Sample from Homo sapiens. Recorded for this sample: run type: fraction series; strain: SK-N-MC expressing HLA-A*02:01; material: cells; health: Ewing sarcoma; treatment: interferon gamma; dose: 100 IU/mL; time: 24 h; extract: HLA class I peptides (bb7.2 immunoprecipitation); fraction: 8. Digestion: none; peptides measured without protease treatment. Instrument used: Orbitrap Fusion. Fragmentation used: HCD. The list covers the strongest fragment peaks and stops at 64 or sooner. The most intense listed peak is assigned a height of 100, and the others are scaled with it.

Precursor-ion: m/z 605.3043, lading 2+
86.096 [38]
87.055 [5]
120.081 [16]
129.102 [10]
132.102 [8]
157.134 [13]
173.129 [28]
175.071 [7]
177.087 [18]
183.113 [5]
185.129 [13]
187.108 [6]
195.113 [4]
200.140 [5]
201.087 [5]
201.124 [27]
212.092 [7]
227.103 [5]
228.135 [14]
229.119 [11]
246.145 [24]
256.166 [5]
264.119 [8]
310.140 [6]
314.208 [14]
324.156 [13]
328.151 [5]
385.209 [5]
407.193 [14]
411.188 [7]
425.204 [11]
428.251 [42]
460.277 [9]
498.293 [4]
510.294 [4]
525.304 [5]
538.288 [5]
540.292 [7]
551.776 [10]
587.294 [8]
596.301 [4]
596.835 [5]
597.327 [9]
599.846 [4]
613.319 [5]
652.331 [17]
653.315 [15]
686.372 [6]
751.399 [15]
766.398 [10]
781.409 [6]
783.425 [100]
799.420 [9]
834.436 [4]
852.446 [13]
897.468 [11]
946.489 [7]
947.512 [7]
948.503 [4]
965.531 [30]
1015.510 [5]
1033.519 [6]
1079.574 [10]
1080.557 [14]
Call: ALAELDSVFSSA, firm, 99%
Modifications: none | Chemical formula: C53H84N12O20 | Monoisotopic mass: 1208.5925 Da | Backbone bonds with an ion: 8 of 11 | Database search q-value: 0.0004 | Protein: Arf-GAP domain and FG repeat-containing protein 1 (AGFG1, P52594) | Position in protein: 376-387 | Organism: Homo sapiens | Measured neutral mass: 1208.594 Da | Residues the ladder does not order: A1-L2, S7-V8, S11-A12
Labelled peaks:
86.10: L/I immonium
120.08: F immonium
157.13: a2
177.09: y2
185.13: b2
256.17: b3
264.12: y3
385.21: b4
411.19: y4
498.29: b5
596.30: precursor-H2O(2+)
613.32: b6
781.41: b8-H2O
799.42: b8
946.49: b9
1015.51: b10-H2O
1033.52: b10
Looks chimeric with: SLLNPPETLNL/2 at m/z 605.84, with y1 132.10, b2 201.12, y2 246.15, b3 314.21, b4 428.25, y4 460.28, b5 525.30, y6 686.37, b7 751.40, y7 783.43, b8 852.45, y8 897.47, b9 965.53, b10 1079.57